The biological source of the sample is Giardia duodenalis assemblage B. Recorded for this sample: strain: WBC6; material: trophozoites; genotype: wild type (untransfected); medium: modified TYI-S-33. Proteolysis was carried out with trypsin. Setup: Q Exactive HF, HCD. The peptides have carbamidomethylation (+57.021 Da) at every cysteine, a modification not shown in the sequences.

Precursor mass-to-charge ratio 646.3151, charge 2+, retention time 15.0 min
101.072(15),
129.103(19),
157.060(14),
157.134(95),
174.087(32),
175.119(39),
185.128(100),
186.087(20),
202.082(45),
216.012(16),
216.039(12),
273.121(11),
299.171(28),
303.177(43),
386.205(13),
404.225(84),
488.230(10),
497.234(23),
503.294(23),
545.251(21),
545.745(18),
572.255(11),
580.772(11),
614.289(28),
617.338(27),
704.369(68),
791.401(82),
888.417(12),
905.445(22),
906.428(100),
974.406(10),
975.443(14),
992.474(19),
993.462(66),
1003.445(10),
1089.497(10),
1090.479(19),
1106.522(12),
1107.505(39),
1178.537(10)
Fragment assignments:
- 175.119: y1 +R
- 303.177: y3 +GA
- 404.225: y4 +T
- 503.294: y5 +V
- 617.338: y6 +N
- 704.369: y7 +S
- 791.401: y8 +S
- 906.428: y9 +N(deam)
- 993.462: y10 +S
- 497.234: y10++
- 1107.505: y11 +N
- 1178.537: y12 +A
- 185.128: b2 +LA
- 299.171: b3 +N
- 386.205: b4 +S
- 975.443: y10-H2O
- 488.230: y10-H2O++
- 1089.497: y11-H2O
- 1090.479: y11-NH3
- 545.251: y11-H2O++
- 545.745: y11-NH3++
- 580.772: y12-H2O++
- 157.134: a2
- 174.087: NS-CO internal
- 186.087: AN internal
- 202.082: NS internal
- 273.121: ANS internal
Hits:
* LANSN(deam)SSNVTGAR (99%)
Molecular formula: C50H86N18O22; Calculated monoisotopic mass: 1290.6164 Da; Precursor mass error: -0.6 ppm; Matched intensity: 84%